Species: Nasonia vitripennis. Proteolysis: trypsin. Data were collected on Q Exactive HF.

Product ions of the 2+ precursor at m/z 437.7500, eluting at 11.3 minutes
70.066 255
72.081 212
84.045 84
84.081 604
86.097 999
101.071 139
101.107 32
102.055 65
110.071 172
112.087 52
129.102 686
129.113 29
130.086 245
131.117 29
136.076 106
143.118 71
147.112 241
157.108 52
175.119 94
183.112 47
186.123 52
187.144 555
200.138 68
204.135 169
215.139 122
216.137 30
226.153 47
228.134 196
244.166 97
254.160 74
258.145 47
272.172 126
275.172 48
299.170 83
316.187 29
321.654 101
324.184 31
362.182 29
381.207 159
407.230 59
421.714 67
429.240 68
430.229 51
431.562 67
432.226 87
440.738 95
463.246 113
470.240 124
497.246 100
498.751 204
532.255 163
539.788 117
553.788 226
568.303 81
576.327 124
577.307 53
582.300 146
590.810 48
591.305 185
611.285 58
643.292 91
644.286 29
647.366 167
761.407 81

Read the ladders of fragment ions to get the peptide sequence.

The precursor appears at m/z 437.7500 with charge 2+; its neutral mass is 873.485 Da.

y fragments, read from the C-terminus, starting with one water and one proton (19.018):
y1 147.112: +128.094 = K
y3 463.246: +316.134 = a gap that could be C(+57.02) + R
y4 576.327: +113.081 = L/I
y5 647.366: +71.039 = A
y6 761.407: +114.041 = N
From the final y ion to the whole peptide (MH+): 113.09 = L/I

From the N-terminus, the b series, with one proton (1.007) as its origin:
b2 228.134: +227.127 = a gap that could be A + R, or L/I + N, or Q + V
b3 299.170: +71.036 = A

Sequence with mass gaps: LNAL<316.134>K. L = Leu or Ile.

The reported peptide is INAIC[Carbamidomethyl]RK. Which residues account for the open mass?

C[Carbamidomethyl]R weighs 316.132, for the gap of 316.134.
Total: 873.485 Da calculated, 873.485 Da from the precursor.

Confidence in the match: near certain
Peaks accounted for: 147.112 [y1]; 463.246 [y3]; 576.327 [y4]; 647.366 [y5]; 324.184 [y5 2+]; 761.407 [y6]; 381.207 [y6 2+]; 228.134 [b2]; 299.170 [b3]; 129.102 [y1-H2O]; 130.086 [y1-NH3]; 200.138 [a2]; 429.240 [prec-NH3 2+]; 84.081 [imm K-NH3]; 86.097 [imm L/I]; 101.107 [imm K]; 112.087 [imm R-NH3]; 129.113 [imm R]